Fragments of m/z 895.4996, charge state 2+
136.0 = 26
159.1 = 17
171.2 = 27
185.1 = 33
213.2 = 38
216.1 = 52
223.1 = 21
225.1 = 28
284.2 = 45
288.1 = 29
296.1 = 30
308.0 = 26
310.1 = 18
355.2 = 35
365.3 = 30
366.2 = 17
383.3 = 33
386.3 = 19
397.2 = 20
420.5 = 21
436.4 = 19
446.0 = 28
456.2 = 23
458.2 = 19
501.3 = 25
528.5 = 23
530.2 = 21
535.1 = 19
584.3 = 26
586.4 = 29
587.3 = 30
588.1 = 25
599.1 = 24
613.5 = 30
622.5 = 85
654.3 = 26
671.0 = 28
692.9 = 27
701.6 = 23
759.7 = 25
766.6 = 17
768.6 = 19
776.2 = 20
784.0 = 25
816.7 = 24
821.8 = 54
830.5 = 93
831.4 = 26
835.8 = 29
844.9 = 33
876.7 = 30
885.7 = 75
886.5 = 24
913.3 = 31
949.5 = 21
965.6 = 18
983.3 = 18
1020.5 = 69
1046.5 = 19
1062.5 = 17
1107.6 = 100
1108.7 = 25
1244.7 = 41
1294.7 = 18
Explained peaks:
| m/z | ion |
|---|---|
| 185.1 | a2 |
| 213.2 | b2 |
| 284.2 | b3 |
| 288.1 | y2 |
| 365.3 | b4-H2O |
| 383.3 | b4 |
| 458.2 | y4 |
| 586.4 | y5 |
| 949.5 | y8-NH3 |
| 1294.7 | y11 |
Proposed peptide: LVAVIAEQQHDQLGLR
Reliability: 0.99
Formula: C78H132N24O24
Monoisotopic mass: 1788.9846 Da
Mass error: +0.0 ppm
Source protein: Proline--tRNA ligase (proS, A0QVM0)
Position in protein: 467-482
Residues whose order the peaks leave open: L1-V2, A6-D11, L13-G14, L15-R16

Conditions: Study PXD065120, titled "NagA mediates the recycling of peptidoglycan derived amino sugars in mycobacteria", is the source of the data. Origin (species): Mycolicibacterium smegmatis. Sample details: material: whole cells; medium: Middlebrook 7H9; time: mid-exponential phase (OD600 0.8); genotype: wild type. Digestion was done with trypsin. Instrument for these spectra: Orbitrap Fusion. Fragment m/z values are accurate only to about 0.5.